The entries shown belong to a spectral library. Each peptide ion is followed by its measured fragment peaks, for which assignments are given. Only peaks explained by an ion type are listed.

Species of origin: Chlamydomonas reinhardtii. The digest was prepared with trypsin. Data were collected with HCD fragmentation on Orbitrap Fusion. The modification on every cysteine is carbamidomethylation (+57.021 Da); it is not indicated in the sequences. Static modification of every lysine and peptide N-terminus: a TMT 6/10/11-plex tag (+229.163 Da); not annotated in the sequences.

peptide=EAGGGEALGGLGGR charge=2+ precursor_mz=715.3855
158.092 13 y1-NH3
175.119 29 y1
230.170 77 cleaved tag
272.133 19 y3-NH3
331.218 25 a1
359.214 50 b1
402.252 15 y4
430.251 28 b2
487.272 15 b3
499.265 12 y6-NH3
516.286 16 y6
544.294 11 b4
601.320 10 b5
700.412 36 y8
702.366 11 a6
706.380 38 p-H2O^2
730.356 43 b6
801.398 55 b7
886.484 13 y10
914.482 33 b8
943.503 15 y11
971.504 17 b9
1000.520 48 y12
1028.523 48 b10
1071.555 100 y13
1141.608 19 b11
Conf.: 0.99

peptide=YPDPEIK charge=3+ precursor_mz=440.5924
102.055 2 E immonium
199.108 6 PE-CO internal
213.087 2 PD internal
227.103 9 PE internal
230.170 16 cleaved tag
245.183 1 y2^2
349.226 4 y4-H2O^2
358.232 2 y4^2
359.250 1 y1-NH3
365.239 8 a1
376.276 58 y1
393.234 41 b1
489.361 55 y2
490.288 2 b2
600.394 13 y3-H2O
605.314 100 b3
618.403 15 y3
702.367 6 b4
715.456 5 y4
803.416 7 a5
831.411 15 b5
Conf.: 0.99

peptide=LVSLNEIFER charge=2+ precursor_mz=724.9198
120.081 13 F immonium
175.119 56 y1
230.171 65 cleaved tag
277.119 9 FE internal
287.136 10 y2-NH3
315.260 27 a1
343.254 59 b1
434.205 19 y3-NH3
442.324 44 b2
451.231 9 y3
529.357 24 b3
564.315 35 y4
642.440 22 b4
715.917 23 p-H2O^2
756.485 33 b5
857.534 11 a6
885.527 100 b6
920.485 17 y7
998.611 45 b7
1007.518 70 y8
1106.586 89 y9
1145.681 18 b8
1274.711 23 b9
Conf.: 0.99

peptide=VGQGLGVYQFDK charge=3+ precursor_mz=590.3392
101.071 1 Q immonium
120.081 6 F immonium
136.076 47 Y immonium
230.171 9 cleaved tag
292.129 14 YQ internal
319.690 1 y3^2
329.239 3 b1
374.713 7 y4-H2O^2
376.276 33 y1
386.260 2 b2
456.737 2 y5-NH3^2
491.303 43 y2
514.319 6 b3
554.314 1 b4-NH3
571.341 29 b4
638.372 70 y3
656.430 7 a5
667.397 2 b5-NH3
684.425 20 b5
713.450 2 a6
724.425 1 b6-NH3
741.447 100 b6
748.419 4 y4-H2O
749.405 21 y4-NH3
766.432 26 y4
812.521 21 a7
840.516 69 b7
929.494 20 y5
975.584 3 a8
1003.579 14 b8
1085.585 1 y7
1131.636 4 b9
Conf.: 0.99